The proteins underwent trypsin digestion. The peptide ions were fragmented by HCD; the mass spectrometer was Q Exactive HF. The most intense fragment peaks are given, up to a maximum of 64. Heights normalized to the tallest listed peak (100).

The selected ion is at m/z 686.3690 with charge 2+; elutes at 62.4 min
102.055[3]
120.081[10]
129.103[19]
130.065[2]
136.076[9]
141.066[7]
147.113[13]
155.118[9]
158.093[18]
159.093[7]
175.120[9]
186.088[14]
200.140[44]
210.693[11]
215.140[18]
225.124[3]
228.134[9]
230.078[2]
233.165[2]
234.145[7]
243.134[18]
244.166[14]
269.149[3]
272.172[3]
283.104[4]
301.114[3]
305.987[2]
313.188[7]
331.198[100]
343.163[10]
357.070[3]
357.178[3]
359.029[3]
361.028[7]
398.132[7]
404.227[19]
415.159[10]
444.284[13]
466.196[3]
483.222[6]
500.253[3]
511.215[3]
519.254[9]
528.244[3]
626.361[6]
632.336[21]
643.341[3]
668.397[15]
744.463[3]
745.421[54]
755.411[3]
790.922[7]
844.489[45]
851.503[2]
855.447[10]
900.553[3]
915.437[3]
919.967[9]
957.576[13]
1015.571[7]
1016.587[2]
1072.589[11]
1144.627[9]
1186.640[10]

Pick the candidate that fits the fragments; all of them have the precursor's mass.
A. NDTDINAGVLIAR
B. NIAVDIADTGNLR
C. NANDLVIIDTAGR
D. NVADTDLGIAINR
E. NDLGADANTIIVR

NANDLVIIDTAGR, listed as C. Matched b and y ions stand at 2 for A, 3 for B, 12 for C, 1 for D and 3 for E.

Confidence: 90%
Assignments: 745.421 y7, 844.489 y8, 632.336 y6, 404.227 y4, 158.093 a2, 186.088 b2, 957.576 y9, 1072.589 y10, 1186.640 y11, 415.159 b4, 343.163 int NDL, 519.254 y5, 175.120 y1, 398.132 b4-NH3, 283.104 b3-NH3, 301.114 int AND, 511.215 b5-NH3, 528.244 b5